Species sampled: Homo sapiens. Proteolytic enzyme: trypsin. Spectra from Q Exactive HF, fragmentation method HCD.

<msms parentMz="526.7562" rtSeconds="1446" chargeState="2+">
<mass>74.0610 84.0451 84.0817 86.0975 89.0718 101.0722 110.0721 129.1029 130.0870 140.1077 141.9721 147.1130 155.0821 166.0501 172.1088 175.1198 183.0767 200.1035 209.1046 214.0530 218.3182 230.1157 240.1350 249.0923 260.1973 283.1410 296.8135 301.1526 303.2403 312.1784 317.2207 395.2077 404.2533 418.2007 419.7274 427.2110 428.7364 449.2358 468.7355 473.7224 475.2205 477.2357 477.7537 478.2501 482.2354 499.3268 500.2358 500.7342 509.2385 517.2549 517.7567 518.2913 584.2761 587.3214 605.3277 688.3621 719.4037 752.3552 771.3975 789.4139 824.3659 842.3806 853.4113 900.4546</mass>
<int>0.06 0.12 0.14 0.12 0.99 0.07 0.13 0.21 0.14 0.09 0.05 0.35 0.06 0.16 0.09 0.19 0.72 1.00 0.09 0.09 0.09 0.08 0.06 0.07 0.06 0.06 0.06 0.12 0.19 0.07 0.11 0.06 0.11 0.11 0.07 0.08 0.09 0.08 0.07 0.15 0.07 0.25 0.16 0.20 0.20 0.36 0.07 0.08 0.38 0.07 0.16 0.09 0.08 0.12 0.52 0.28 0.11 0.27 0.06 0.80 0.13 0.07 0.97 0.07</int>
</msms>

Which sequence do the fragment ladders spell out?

The 2+ precursor ion, m/z 526.7562, has neutral mass 1051.498 Da.

y-ion series, C-terminus onward, starting at 19.018 (water plus a proton):
y1 147.1130: +128.0952 = K
y2 260.1973: +113.0843 = L/I
y3 317.2207: +57.0234 = G
y4 404.2533: +87.0326 = S
y5 518.2913: +114.0380 = N
y6 605.3277: +87.0364 = S
y7 752.3552: +147.0275 = M(+15.99)
y8 853.4113: +101.0561 = T
Mass difference, last y ion to MH+: 199.09 = a gap, perhaps A + Q

b ladder from the N-terminus, baseline proton = 1.007:
b2 200.1035: +199.0962 = a gap, perhaps A + Q
b3 301.1526: +101.0491 = T

Reading, N- to C-terminus: [gap 199.0962]TM[Oxidation]SNSGLK (unresolved stretches are given as masses). Any L could be I.

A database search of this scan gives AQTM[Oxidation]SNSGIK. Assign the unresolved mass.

199.0962: AQ, 199.096 by calculation
The whole peptide comes to 1051.497 Da, against 1051.498 measured.

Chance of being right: 99%
Interpreted peaks: immonium T 74.0610, immonium Q-NH3 84.0451, immonium K-NH3 84.0817, immonium L/I 86.0975, immonium Q 101.0722, y1-H2O 129.1029, y1-NH3 130.0870, y1 147.1130, a2 172.1088, b2-NH3 183.0767, b2 200.1035, int QT 230.1157, int TM[Oxidation] 249.0923, y2 260.1973, b3-H2O 283.1410, b3 301.1526, y3 317.2207, y8-CH4SO++ 395.2077, y4 404.2533, y8-H2O++ 418.2007, y8++ 427.2110, y9-H2O++ 482.2354, parent-H2O++ 517.7567, y5 518.2913, y6-H2O 587.3214, y6 605.3277, y7-CH4SO 688.3621, y7 752.3552, y8-CH4SO 789.4139, y8 853.4113